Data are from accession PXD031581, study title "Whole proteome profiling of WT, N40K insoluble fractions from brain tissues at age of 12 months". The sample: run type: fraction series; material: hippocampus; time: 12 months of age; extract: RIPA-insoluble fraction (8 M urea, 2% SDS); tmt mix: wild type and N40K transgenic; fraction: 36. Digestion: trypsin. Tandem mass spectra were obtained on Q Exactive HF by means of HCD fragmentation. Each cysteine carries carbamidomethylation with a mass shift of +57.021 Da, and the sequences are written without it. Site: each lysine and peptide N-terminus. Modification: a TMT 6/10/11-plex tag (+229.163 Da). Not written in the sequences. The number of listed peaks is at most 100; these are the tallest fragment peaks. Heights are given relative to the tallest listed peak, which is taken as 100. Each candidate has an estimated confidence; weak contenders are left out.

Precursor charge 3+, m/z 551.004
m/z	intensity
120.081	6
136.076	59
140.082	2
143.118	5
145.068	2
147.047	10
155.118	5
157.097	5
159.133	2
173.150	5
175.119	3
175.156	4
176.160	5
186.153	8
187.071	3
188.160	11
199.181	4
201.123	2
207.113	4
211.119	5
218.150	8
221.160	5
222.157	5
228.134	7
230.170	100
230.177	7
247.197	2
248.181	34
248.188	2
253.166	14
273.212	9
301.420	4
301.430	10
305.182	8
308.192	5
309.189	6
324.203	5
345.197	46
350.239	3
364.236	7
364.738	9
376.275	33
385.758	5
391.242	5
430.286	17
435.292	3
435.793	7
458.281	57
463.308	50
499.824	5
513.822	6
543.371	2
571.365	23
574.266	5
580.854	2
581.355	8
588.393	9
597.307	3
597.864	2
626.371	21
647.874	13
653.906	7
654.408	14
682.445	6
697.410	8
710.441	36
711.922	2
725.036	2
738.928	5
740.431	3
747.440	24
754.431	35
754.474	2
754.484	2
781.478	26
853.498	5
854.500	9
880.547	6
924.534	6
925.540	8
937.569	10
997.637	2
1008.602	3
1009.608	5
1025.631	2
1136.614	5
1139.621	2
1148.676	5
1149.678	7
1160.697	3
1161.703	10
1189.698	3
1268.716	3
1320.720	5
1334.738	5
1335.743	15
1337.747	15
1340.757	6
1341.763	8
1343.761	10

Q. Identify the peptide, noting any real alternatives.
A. DIIRAVGAYSK 99%

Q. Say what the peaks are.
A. imm(Y) (136.076), internal VG (157.097), internal AVG (228.134), intact tag (230.170), b1 (345.197), b4^2+ (364.236), y1 (376.275), b5-NH3^2+ (391.242), a2 (430.286), b2 (458.281), y2 (463.308), a3 (543.371), b3 (571.365), y3 (626.371), y10^2+ (653.906), y4 (697.410), b4-NH3 (710.441), y5 (754.431), b5-NH3 (781.478), y6 (853.498), b6-NH3 (880.547), y7 (924.534), b7-NH3 (937.569), a8 (997.637), b8-NH3 (1008.602), b8 (1025.631)

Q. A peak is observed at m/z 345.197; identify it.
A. At m/z 345.197 the ion is b1, which denotes the first residue (D), charge 1+.

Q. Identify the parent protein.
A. Protease 1 (P15636, Achromobacter lyticus), residues 225 to 235.